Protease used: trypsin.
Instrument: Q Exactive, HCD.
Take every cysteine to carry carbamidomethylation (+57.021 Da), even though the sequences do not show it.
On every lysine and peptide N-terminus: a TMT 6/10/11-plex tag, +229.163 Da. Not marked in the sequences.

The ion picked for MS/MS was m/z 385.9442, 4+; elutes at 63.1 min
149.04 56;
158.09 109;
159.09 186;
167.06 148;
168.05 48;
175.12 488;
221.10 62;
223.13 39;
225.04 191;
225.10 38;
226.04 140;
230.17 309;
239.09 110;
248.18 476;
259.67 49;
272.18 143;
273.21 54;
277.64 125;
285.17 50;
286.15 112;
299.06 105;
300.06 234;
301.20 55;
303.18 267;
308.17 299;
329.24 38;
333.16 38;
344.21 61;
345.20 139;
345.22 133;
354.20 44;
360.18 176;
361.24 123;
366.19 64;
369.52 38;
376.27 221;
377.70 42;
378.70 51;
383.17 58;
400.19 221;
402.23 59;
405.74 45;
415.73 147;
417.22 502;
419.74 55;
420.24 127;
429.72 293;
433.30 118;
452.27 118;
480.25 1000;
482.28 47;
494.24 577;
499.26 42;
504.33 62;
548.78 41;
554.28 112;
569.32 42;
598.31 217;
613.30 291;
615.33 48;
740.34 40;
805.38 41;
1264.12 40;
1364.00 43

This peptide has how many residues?
Its length is 11 residues.

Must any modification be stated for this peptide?
No, none to report.

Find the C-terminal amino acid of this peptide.
The residue is arginine (R).

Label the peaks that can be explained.
y1 +R at 175.12; y2 +Q at 303.18; y3 +N at 417.22; y4 +H at 554.28; y4++ at 277.64; y6 +GE at 740.34; b2 +GG at 344.21; b4++ +RD at 308.17; b6++ +WG at 429.72; b7++ +E at 494.24; y1-NH3 at 158.09; y2-H2O at 285.17; y2-NH3 at 286.15; y3-NH3 at 400.19; y5-H2O++ at 333.16; b4-NH3 at 598.31; immonium W at 159.09; intact tag at 230.17

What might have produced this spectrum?
GGRDWGEHNQR
Assignment confidence: almost certain
Runners-up: nothing close

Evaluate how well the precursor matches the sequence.
From the calculated m/z, 385.9446, an error of -1.1 ppm follows.

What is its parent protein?
Scaffold attachment factor B2 (SAFB2, Q14151), residues 843 to 853.

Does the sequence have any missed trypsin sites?
Missed sites: 1, after R3.